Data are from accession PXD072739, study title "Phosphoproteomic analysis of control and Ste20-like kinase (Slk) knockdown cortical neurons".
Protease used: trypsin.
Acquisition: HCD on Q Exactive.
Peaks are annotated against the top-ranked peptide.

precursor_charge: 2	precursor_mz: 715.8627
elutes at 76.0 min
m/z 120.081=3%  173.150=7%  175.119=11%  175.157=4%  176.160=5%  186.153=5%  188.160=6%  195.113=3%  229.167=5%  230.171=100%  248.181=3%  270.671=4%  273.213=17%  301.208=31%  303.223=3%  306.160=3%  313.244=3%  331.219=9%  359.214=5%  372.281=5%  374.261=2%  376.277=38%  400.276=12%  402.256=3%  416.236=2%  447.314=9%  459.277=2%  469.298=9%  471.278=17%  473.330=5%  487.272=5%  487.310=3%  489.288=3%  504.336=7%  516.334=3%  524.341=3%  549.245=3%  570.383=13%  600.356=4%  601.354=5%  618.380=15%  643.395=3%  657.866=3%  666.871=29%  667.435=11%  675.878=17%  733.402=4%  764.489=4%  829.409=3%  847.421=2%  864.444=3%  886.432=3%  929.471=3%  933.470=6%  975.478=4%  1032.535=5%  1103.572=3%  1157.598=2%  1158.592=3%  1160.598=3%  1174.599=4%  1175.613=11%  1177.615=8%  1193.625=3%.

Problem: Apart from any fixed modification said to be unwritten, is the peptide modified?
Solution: Yes, the peptide is modified: a TMT 6/10/11-plex tag on the N-terminus, phosphorylation on S3 and a TMT 6/10/11-plex tag on K9.

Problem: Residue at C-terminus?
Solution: Lysine, symbol K.

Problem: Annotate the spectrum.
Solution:
376.277	y1 +K(+229.16)
447.314	y2 +A
504.336	y3 +G
618.380	y4 +N
733.402	y5 +D
864.444	y6 +M
301.208	b1 +(+229.16)-A
400.276	b2 +V
487.310	y3-NH3
601.354	y4-NH3
847.421	y6-NH3
933.470	y7-H3PO4
1032.535	y8-H3PO4
469.298	b3-H3PO4
829.409	b6-H3PO4
886.432	b7-H3PO4
273.213	a1
372.281	a2
666.871	precursor-H3PO4(2+)
230.171	tag ion

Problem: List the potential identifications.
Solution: (+229.16)-AVS(+79.97)MDNGAK(+229.16)
P(correct): 0.99
Also possible: none

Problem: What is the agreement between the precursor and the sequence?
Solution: Calculation gives m/z 715.8594, hence an error of +4.6 ppm.

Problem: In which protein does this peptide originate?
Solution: Forkhead box protein O6 (Foxo6, Q70KY4), residues 182 to 190.

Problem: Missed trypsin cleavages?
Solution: No missed cleavages.

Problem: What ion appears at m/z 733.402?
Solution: m/z: 733.402 | Ion: y5 | Description: the last 5 residues (DNGAK), charge 1+